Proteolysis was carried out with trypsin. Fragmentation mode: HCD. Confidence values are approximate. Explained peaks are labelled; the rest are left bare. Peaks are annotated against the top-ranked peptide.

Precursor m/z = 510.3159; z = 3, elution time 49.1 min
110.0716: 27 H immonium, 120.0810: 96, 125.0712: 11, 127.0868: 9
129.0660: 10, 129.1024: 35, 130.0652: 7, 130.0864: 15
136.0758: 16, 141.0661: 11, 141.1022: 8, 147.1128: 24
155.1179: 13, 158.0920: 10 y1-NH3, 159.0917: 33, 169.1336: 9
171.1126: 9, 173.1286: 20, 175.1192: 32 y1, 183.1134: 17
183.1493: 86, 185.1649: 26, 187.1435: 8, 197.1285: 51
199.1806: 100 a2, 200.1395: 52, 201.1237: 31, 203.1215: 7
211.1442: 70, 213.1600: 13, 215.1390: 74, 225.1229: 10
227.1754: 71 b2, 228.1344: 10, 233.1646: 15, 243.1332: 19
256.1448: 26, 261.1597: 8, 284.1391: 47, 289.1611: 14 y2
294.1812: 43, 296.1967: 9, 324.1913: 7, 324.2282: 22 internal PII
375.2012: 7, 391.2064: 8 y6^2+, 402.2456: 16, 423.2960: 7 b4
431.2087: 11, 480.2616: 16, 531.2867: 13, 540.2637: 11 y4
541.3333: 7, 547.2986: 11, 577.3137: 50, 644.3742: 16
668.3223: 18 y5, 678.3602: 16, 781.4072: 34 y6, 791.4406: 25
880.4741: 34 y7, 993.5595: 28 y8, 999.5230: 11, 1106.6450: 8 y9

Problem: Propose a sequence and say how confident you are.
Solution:
- LLVPIIVLQNHNR	almost certain, 99%

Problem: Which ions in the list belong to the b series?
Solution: b2 and b4.